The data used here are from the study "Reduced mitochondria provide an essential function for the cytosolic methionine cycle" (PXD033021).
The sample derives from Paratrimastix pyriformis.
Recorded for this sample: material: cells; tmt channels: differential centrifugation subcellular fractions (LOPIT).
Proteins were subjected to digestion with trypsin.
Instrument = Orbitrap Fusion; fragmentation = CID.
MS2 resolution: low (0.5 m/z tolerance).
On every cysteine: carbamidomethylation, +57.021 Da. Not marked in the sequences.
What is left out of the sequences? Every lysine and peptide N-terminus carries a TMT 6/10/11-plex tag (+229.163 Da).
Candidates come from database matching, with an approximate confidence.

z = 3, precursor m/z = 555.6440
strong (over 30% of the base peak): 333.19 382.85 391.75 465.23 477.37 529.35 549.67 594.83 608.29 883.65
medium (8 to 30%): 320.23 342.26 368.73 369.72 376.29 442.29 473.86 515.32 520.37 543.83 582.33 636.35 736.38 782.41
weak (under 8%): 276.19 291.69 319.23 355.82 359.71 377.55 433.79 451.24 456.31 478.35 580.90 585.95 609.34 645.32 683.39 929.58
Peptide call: SQHTVFQMTK
ID confidence: 0.99
Competing matches: none in contention
PTMs: only the fixed ones
Elemental formula: C68[13C]8H123N17[15N]2O20S
Monoisotopic mass: 1663.9122 Da
Precursor mass error: -1.2 ppm
Bond coverage: 7 of 9
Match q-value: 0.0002
From protein: NAD(P) transhydrogenase, mitochondrial (PAPYR_8461, B0F474)
Position in protein: 357-366
Species: Paratrimastix pyriformis
Observed mass: 1663.910 Da
Annotation:
* 291.69 = b3²⁺
* 342.26 = b4²⁺
* 368.73 = y4²⁺
* 376.29 = y1
* 382.85 = b5-H2O²⁺
* 391.75 = b5²⁺
* 442.29 = y5²⁺
* 456.31 = b6-H2O²⁺
* 465.23 = b6²⁺
* 477.37 = y2
* 478.35 = y2 13C
* 520.37 = b7-H2O²⁺
* 529.35 = b7²⁺
* 549.67 = p-H2O³⁺
* 582.33 = b3
* 585.95 = b8-H2O²⁺
* 594.83 = b8²⁺
* 608.29 = y3
* 609.34 = y3 13C
* 636.35 = b9-H2O²⁺
* 645.32 = b9²⁺
* 683.39 = b4
* 736.38 = y4
* 782.41 = b5
* 883.65 = y5
* 929.58 = b6